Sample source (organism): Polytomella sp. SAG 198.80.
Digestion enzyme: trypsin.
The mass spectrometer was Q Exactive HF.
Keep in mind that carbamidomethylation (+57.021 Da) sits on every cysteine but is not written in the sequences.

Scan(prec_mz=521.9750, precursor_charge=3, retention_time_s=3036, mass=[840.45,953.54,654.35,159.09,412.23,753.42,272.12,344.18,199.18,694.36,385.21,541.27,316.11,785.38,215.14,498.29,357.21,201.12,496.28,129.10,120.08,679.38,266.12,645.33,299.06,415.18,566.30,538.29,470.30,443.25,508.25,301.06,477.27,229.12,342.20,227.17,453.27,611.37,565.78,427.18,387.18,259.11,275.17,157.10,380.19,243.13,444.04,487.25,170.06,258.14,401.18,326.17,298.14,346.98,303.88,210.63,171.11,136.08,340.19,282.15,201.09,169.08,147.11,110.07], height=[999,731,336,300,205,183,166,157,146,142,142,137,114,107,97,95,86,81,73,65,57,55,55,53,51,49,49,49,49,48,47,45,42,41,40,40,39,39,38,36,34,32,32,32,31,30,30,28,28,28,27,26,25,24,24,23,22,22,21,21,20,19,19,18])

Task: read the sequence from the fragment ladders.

The neutral mass calculated from the precursor m/z 521.9750 and charge 3+ is 1562.903 Da.

Start at 19.018 (water plus a proton) and follow the y series from the C-terminus:
y1 147.11: +128.09 = K
y2 275.17: +128.06 = Q
y3 412.23: +137.06 = H
y4 541.27: +129.04 = E
y5 654.35: +113.08 = L/I
y6 753.42: +99.07 = V
y7 840.45: +87.03 = S
y8 953.54: +113.09 = L/I
Whole peptide (MH+) minus the last y ion: 610.37 = unidentified residues

Series: b; read from: N-terminus; start: a proton (1.007):
b2 227.17: +226.16 = tentatively L/I + L/I
b(n) 498.29: +271.12 = perhaps D + R (order unknown)
b(n) 611.37: +113.08 = L/I

Combined: [226.16 Da][271.12 Da]LLSVLEHQK. These steps give only the mass of each gap. Leu and Ile weigh the same, so both are written L.

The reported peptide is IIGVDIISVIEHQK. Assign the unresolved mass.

- II: calculated 226.168, observed 226.16
- GVD: calculated 271.117, observed 271.12
Its calculated mass is 1562.903 Da, and the precursor gives 1562.903.

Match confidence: 99%
Explained peaks: Imm-H 110.07, y1-H2O 129.10, y1 147.11, int GV 157.10, int IG 171.11, a2 199.18, int IS 201.12, int IE-CO 215.14, b2 227.17, int DI 229.12, int IE 243.13, y2-NH3 258.14, int HQ 266.12, int GVD 272.12, y2 275.17, int DII 342.20, int IEH 380.19, int IGVD 385.21, y3 412.23, a5 470.30, y8 2+ 477.27, b5 498.29, int IEHQ 508.25, y4 541.27, b6 611.37, y5 654.35, y6 753.42, y7 840.45, y8 953.54